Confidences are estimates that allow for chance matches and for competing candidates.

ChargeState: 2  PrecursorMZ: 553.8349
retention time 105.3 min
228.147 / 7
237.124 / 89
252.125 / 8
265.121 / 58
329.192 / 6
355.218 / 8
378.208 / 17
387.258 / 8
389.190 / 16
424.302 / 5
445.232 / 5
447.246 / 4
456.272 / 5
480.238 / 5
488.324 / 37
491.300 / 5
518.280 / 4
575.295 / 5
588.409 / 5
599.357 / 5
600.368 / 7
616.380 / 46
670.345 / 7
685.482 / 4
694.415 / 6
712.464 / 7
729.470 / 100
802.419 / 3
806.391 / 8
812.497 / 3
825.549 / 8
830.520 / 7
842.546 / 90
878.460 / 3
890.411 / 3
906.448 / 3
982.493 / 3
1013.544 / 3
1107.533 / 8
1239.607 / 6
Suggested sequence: TYILQTVLR (confidence 99%)
PTMs: none; Chemical formula: C51H87N13O14; Precursor mass error: +5.1 ppm; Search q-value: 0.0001; Precursor neutral mass: 1105.655 Da; Order taken from the database: T1-Y2, T6-R9
Assignments: y4 488.324, y5 616.380, y6 729.470, y7 842.546, b2 265.121, b3 378.208, b4 491.300, y5-NH3 599.357, a2 237.124

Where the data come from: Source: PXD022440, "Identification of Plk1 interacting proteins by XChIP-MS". The analysed material came from Xenopus laevis. The sample: material: chromatin immunoprecipitate from sperm nuclei replicated in egg extract; extract: formaldehyde cross-linked chromatin immunoprecipitation, in-gel tryptic digest. The enzyme used for digestion was trypsin. Tandem mass spectra were obtained on TripleTOF 4600.